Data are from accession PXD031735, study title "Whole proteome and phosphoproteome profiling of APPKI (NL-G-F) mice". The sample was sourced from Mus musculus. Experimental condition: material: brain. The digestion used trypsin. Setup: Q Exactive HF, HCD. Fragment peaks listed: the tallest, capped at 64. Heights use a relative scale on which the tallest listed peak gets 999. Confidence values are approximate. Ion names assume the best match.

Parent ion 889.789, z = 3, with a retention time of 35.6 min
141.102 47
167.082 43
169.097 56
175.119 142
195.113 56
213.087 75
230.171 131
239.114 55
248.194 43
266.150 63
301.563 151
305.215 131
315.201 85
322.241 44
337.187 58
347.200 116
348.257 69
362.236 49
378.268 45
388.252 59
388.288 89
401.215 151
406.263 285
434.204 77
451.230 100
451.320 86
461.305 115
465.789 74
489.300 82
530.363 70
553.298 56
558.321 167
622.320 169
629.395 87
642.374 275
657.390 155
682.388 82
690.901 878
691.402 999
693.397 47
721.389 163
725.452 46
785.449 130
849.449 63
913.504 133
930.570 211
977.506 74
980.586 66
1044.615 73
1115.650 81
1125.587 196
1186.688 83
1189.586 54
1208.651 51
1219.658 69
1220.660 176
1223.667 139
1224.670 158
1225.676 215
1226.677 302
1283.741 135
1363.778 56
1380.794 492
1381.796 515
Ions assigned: 175.119 = y1, 401.215 = y3, 930.570 = y5, 465.789 = y5^2, 1044.615 = y6, 1115.650 = y7, 1186.688 = y8, 1283.741 = y9, 642.374 = y9^2, 1380.794 = y10, 690.901 = y10^2, 406.263 = b1, 553.298 = b2, 1363.778 = y10-NH3, 682.388 = y10-NH3^2, 489.300 = b2-CH4SO, 622.320 = b3-H3PO4, 721.389 = b4-H3PO4, 849.449 = b5-H3PO4, 977.506 = b6-H3PO4, 1189.586 = b8-H3PO4, 378.268 = a1, 141.102 = int. PA-CO, 169.097 = int. PA, 195.113 = int. PP, 213.087 = int. PD, 266.150 = int. PPA, 337.187 = int. PPAA, 451.230 = int. PPAAN, 530.363 = int. PK[+304.2071], 305.215 = tag ion, 691.402 = y10^2 M+1, 1381.796 = y10 M+1
Match: [+304.2071]-TM[+15.9949]S[+79.9663]VQQPDPPAANPK[+304.2071]PER
Confidence: 99%
Other candidates: none close
Chemical formula: C99[13C]14H186N27[15N]4O38PS
Calculated monoisotopic mass: 2666.3384 Da
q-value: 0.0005
Protein: Membrane-associated phosphatidylinositol transfer protein 3 (Pitpnm3, Q3UHE1)
Residues: 926-943